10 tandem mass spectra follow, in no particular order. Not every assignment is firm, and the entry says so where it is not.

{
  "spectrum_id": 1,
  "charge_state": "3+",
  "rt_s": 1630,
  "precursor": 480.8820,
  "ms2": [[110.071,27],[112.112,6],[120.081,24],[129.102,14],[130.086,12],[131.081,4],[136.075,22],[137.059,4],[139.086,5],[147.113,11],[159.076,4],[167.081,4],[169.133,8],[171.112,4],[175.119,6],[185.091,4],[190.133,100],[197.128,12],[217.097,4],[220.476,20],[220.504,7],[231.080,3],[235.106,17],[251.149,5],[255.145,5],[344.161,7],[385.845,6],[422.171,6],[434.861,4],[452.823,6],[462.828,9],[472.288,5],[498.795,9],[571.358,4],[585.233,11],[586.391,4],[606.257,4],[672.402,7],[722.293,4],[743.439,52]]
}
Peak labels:
- imm(H), 110.07
- a(1), 112.11
- imm(F), 120.08
- y(1)-H2O, 129.10
- y(1)-NH3, 130.09
- imm(Y), 136.08
- y(1), 147.11
- a(2), 169.13
- b(2), 197.13
- b(3), 344.16
- y(3), 422.17
- y(4), 585.23
- b(5), 606.26
- y(5), 722.29
First choice: (+26.02)-LGM(+15.99)FDLHYC(+57.02)DK, 0.85
Modifications: an acetaldehyde adduct on the N-terminus, oxidation on M3 and carbamidomethylation on C9 | Calculated monoisotopic mass: 1439.6214 Da | Cleavages seen: 7 of 10 | Protein match: Alpha-1-antiproteinase (SERPINA1, P34955)

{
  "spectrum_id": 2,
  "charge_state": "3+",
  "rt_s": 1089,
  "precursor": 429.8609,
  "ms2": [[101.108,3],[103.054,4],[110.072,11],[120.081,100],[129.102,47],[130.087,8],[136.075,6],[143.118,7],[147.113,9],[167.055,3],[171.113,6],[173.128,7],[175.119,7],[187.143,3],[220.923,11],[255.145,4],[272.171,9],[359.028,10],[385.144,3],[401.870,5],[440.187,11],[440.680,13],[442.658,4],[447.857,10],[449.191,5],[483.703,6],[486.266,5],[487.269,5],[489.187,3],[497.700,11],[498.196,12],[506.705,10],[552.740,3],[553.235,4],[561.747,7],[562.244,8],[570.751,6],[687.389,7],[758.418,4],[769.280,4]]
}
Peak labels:
- imm(K), 101.11
- imm(H), 110.07
- imm(F), 120.08
- y(1)-H2O, 129.10
- y(1)-NH3, 130.09
- internal LG-CO, 143.12
- y(1), 147.11
- internal LG, 171.11
- y(7)-H2O 2+, 440.19
- y(7)-NH3 2+, 440.68
- y(7) 2+, 449.19
- b(4)-H2O, 486.27
- b(8)-NH3 2+, 489.19
- b(8) 2+, 497.70
- y(8)-NH3 2+, 498.20
- y(8) 2+, 506.71
- y(9)-H2O 2+, 561.75
- y(9)-NH3 2+, 562.24
- y(9) 2+, 570.75
First choice: FKDLGEEHFK and a calcium ion in place of two protons (+37.947 Da), position not fixed by the fragments, 0.90
Protein match: Albumin (ALB, P02769)

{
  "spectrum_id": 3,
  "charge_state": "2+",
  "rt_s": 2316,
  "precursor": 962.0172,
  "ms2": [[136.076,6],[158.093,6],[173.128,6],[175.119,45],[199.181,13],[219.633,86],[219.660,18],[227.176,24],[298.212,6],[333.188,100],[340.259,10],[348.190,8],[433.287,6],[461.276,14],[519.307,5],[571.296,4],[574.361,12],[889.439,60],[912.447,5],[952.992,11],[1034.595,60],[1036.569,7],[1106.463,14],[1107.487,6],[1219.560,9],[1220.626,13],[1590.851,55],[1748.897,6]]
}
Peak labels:
- imm(Y), 136.08
- y(1)-NH3, 158.09
- y(1), 175.12
- a(2), 199.18
- b(2), 227.18
- internal AIL, 298.21
- y(3), 333.19
- b(3), 340.26
- internal IYA, 348.19
- internal LIYA, 461.28
- b(5), 574.36
- y(9), 889.44
- b(9), 1034.60
- y(12)-NH3, 1219.56
- b(15), 1590.85
- b(17), 1748.90
First choice: LLIYAILPDGEVVGDSAR with a sodium ion in place of a proton (+21.982 Da); the site is not settled, 0.40

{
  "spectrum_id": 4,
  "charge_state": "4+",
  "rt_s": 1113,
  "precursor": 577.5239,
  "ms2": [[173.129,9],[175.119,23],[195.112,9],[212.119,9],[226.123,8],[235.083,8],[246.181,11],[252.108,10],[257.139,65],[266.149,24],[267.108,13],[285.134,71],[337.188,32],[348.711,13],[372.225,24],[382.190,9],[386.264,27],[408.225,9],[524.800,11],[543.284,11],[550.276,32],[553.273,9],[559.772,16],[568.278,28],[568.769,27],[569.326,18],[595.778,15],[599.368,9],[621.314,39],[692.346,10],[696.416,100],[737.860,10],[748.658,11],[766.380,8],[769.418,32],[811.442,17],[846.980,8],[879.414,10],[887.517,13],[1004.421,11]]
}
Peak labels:
- internal PP, 195.11
- a(2), 257.14
- internal PPA, 266.15
- b(2), 285.13
- internal PPAA, 337.19
- y(7) 2+, 348.71
- y(4), 372.23
- b(3), 382.19
- internal PPAAA, 408.23
- b(5), 550.28
- y(6), 599.37
- b(6), 621.31
- b(7), 692.35
- y(7), 696.42
- y(8), 811.44
- y(18) 2+, 879.41
First choice: HFPPAAATDTAADAHDPARPGAK with a sodium ion in place of a proton (+21.982 Da) (unlocalised), 0.40

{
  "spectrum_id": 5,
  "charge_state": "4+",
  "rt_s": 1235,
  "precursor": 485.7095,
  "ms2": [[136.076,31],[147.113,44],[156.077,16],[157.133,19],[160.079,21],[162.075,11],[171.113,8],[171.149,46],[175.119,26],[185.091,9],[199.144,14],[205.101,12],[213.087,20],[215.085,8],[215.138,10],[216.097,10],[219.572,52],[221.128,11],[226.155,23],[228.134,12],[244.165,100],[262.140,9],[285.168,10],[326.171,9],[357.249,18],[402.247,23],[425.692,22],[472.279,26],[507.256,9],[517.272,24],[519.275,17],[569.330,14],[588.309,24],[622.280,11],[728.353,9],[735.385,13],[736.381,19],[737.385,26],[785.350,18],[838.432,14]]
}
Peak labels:
- y(1), 147.11
- a(2), 216.10
- y(2)-H2O, 226.16
- y(2), 244.17
- y(5) 2+, 285.17
- internal PDL, 326.17
- y(3), 357.25
- y(4), 472.28
- y(5), 569.33
First choice: NEC(+57.02)FLSHKDDSPDLPK and a calcium ion in place of two protons (+37.947 Da), position not fixed by the fragments, 0.40

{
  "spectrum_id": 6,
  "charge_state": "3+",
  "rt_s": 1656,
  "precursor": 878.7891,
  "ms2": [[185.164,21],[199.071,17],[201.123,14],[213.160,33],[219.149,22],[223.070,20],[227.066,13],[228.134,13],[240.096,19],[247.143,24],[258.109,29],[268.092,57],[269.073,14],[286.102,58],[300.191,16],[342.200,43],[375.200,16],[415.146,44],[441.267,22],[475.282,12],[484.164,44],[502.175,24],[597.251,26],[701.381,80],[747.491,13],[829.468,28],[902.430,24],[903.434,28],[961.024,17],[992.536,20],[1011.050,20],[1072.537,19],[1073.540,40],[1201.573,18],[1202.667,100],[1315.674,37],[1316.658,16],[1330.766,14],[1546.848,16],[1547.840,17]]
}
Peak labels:
- internal LV-CO, 185.16
- internal SL, 201.12
- internal LV, 213.16
- internal VF-CO, 219.15
- internal VQ, 228.13
- internal VF, 247.14
- a(2), 258.11
- b(2)-H2O, 268.09
- b(2)-NH3, 269.07
- b(2), 286.10
- internal SLV, 300.19
- internal FVQ, 375.20
- b(3), 415.15
- y(4), 475.28
- b(4)-H2O, 484.16
- b(4), 502.18
- b(5)-H2O, 597.25
- y(6), 701.38
- y(7), 829.47
- b(15) 2+, 903.43
- y(16) 2+, 961.02
- y(8), 992.54
- y(10), 1202.67
- y(11), 1330.77
- y(13), 1546.85
- y(13) isotope, 1547.84
First choice: (+42.01)-NEESLVFVQTDKPIYKPEQTVK, 0.85
Modifications: acetylation on the N-terminus | Calculated monoisotopic mass: 2633.3588 Da | Cleavages seen: 11 of 21 | Protein match: Alpha-2-macroglobulin (A2M, Q7SIH1)

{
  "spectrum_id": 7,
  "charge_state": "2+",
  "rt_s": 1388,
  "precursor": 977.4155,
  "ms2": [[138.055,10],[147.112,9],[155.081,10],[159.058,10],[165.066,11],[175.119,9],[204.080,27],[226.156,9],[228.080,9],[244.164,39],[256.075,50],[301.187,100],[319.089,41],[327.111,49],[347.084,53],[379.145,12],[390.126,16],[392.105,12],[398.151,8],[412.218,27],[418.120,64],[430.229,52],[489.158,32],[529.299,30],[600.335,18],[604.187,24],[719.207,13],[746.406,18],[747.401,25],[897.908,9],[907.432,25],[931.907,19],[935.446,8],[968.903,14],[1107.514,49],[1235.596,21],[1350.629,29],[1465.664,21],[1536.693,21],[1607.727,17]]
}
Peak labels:
- y(1), 147.11
- internal GP, 155.08
- a(1), 159.06
- y(2)-H2O, 226.16
- y(2), 244.16
- y(3), 301.19
- a(2), 319.09
- b(2), 347.08
- internal AC(+57.02)F, 379.15
- a(3), 390.13
- y(4)-H2O, 412.22
- b(3), 418.12
- y(4), 430.23
- b(4), 489.16
- y(5), 529.30
- y(6), 600.34
- b(5), 604.19
- b(6), 719.21
- y(7), 747.40
- y(8), 907.43
- precursor-NH3 2+, 968.90
- y(10), 1107.51
- y(11), 1235.60
- y(12), 1350.63
- y(13), 1465.66
- y(14), 1536.69
- y(15), 1607.73
First choice: (+26.02)-C(+57.02)C(+57.02)AADDKEAC(+57.02)FAVEGPK, 0.90
Modifications: an acetaldehyde adduct on the N-terminus, carbamidomethylation on C1, carbamidomethylation on C2 and carbamidomethylation on C10 | Calculated monoisotopic mass: 1952.8067 Da | Cleavages seen: 14 of 16 | Protein match: Albumin (ALB, P02769)

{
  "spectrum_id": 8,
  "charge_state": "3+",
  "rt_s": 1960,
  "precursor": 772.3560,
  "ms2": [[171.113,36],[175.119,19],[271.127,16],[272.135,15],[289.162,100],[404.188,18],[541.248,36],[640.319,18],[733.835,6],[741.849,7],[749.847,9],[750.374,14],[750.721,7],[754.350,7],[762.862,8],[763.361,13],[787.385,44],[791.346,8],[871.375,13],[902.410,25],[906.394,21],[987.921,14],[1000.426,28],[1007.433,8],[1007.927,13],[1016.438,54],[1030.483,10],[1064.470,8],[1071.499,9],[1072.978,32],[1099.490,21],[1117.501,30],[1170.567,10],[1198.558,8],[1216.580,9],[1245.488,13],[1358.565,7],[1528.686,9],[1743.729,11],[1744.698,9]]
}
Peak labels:
- b(2), 171.11
- y(1), 175.12
- y(4) 2+, 271.13
- y(2)-NH3, 272.14
- y(2), 289.16
- y(3), 404.19
- y(4), 541.25
- y(5), 640.32
- y(6), 787.39
- y(13) 2+, 791.35
- b(8), 871.38
- y(7), 902.41
- y(15) 2+, 906.39
- y(16) 2+, 987.92
- b(9), 1000.43
- y(17)-H2O 2+, 1007.43
- y(17)-NH3 2+, 1007.93
- y(17) 2+, 1016.44
- y(8), 1030.48
- y(18)-NH3 2+, 1064.47
- a(10), 1071.50
- y(18) 2+, 1072.98
- b(10), 1099.49
- y(9), 1117.50
- a(11), 1170.57
- b(11), 1198.56
- y(10), 1216.58
- b(14), 1528.69
First choice: GILGYTEDEVVSQDFVHDNR with a sodium ion in place of a proton (+21.982 Da); the site is not settled, 0.90
Protein match: Glyceraldehyde-3-phosphate dehydrogenase (PF3D7_1462800, Q8IKK7)

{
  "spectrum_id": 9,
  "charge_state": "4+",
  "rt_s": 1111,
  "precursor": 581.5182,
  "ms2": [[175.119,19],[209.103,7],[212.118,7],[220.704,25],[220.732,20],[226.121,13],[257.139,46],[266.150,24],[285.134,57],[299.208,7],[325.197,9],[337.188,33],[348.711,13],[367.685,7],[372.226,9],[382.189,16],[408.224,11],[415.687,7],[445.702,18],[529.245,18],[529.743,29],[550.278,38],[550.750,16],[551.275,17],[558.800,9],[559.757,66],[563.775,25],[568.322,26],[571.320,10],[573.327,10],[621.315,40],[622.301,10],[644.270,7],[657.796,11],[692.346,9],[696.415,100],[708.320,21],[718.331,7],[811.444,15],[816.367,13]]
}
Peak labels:
- internal AH, 209.10
- a(2), 257.14
- internal PPA, 266.15
- b(2), 285.13
- internal PAR, 325.20
- internal PPAA, 337.19
- y(7) 2+, 348.71
- y(4), 372.23
- b(3), 382.19
- internal PPAAA, 408.22
- b(5), 550.28
- b(6), 621.32
- y(13) 2+, 657.80
- b(7), 692.35
- y(7), 696.42
- y(14) 2+, 708.32
- y(8), 811.44
First choice: HFPPAAATDTAADAHDPARPGAK + a calcium ion in place of two protons (+37.947 Da) (site open), 0.40

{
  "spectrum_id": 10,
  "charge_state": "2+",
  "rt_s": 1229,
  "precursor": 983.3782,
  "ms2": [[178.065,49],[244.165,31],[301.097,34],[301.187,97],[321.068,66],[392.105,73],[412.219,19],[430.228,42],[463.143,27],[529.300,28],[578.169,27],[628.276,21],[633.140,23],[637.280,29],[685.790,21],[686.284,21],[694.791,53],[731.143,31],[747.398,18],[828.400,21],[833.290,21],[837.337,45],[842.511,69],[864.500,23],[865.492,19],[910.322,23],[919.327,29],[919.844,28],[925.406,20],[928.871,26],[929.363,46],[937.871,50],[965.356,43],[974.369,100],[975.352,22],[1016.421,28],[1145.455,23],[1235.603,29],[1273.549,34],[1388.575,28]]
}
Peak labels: no ion series assigned
First choice: no confident match

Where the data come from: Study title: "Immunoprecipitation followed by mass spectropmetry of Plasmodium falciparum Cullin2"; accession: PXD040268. The sample was prepared from Plasmodium falciparum 3D7. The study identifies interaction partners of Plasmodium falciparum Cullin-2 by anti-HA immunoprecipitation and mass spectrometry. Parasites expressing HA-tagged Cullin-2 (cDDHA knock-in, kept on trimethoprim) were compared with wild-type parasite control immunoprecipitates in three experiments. The sample: material: asexual blood-stage parasites (saponin-isolated); extract: anti-HA immunoprecipitate. Protease: trypsin. Instrument: Q Exactive HF, HCD.